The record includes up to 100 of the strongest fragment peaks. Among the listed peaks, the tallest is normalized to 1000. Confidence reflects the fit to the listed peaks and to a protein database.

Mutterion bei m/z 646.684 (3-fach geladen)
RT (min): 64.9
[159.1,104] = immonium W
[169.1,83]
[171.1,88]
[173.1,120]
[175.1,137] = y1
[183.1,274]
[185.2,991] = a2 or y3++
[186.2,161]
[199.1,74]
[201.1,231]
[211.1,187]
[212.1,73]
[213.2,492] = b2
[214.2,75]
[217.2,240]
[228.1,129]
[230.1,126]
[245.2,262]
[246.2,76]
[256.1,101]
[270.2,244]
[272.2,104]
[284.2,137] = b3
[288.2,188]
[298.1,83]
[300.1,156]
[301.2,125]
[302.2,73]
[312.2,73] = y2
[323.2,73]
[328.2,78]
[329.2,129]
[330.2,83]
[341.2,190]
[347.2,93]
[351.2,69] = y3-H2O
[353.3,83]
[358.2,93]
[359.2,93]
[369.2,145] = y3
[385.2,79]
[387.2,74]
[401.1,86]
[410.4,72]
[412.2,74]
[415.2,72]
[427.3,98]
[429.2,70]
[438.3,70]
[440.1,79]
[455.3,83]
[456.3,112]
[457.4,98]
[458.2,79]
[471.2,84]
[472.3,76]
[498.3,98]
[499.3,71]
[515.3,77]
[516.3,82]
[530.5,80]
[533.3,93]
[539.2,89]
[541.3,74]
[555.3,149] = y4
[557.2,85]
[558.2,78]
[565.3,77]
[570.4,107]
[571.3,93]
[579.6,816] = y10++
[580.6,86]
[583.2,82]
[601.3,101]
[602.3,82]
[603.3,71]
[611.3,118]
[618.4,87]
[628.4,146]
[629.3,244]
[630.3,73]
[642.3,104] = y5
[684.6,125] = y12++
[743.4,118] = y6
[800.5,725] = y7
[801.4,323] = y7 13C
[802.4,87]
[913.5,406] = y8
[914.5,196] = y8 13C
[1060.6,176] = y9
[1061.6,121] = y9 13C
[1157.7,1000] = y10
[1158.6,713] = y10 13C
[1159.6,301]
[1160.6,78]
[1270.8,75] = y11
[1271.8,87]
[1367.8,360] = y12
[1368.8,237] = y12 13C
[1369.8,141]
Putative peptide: LVAESAPLPFIGTSWGHR [99%]
Mods: none | Explained intensity: 48% | Backbone bonds with an ion: 14 of 17 | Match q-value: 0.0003 | Protein: Phytoene synthase (Tb11.01.1660, Q383T9) | Location: 523-540 | Measured neutral mass: 1937.030 Da | Order not shown by the fragments: L1-V2, E4-A6

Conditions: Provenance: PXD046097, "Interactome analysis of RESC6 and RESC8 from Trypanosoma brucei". The sample was obtained from Trypanosoma brucei. Conditions of this sample: strain: procyclic form 29-13; material: mitochondrial extract; extract: streptavidin pulldown of biotinylated proteins; genotype: RESC8-TurboID, RESC14 RNAi. Peptides were produced with trypsin as the protease. Mass spectrometer Orbitrap Fusion Lumos, fragmentation HCD. MS2 resolution: low (0.5 m/z tolerance).